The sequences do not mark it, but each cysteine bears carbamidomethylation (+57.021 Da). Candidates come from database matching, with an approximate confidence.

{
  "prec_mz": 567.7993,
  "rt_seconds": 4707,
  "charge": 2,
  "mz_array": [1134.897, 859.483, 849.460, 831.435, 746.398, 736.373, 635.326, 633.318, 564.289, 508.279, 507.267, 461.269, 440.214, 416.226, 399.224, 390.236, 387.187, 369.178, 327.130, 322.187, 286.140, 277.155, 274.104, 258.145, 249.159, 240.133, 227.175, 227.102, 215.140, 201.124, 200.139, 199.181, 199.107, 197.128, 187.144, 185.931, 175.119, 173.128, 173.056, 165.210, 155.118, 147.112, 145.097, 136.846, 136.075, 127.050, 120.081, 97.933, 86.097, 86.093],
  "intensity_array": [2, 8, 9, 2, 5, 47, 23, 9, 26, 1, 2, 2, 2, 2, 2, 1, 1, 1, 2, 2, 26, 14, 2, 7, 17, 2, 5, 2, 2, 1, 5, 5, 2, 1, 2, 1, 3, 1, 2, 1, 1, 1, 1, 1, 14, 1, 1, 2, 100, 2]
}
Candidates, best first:
  GDILTAGANFR: 99%
Modified residues: none; Precursor mass error: +1.0 ppm; Explained intensity: 71%; Bond coverage: 8 of 10; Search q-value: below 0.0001; Protein match: Counting factor associated protein D (NEMVEDRAFT_v1g185623, A7S4P4); Protein positions: 77-87; Taxon: Nematostella vectensis
Identified fragments: {"imm L/I": 86.097, "imm F": 120.081, "b2": 173.056, "y1": 175.119, "int. LT-CO": 187.144, "int. LT-H2O": 197.128, "int. IL-CO": 199.181, "int. LT": 215.140, "int. IL": 227.175, "a3": 258.145, "b3": 286.140, "y2": 322.187, "b4": 399.224, "y8-H2O++": 416.226, "y4": 507.267, "y5": 564.289, "y6": 635.326, "y7": 736.373, "y8": 849.460}

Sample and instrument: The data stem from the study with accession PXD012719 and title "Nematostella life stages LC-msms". Species of origin: Nematostella vectensis. The protein sample was treated with trypsin for digestion. Fragmentation: HCD; instrument: Q Exactive.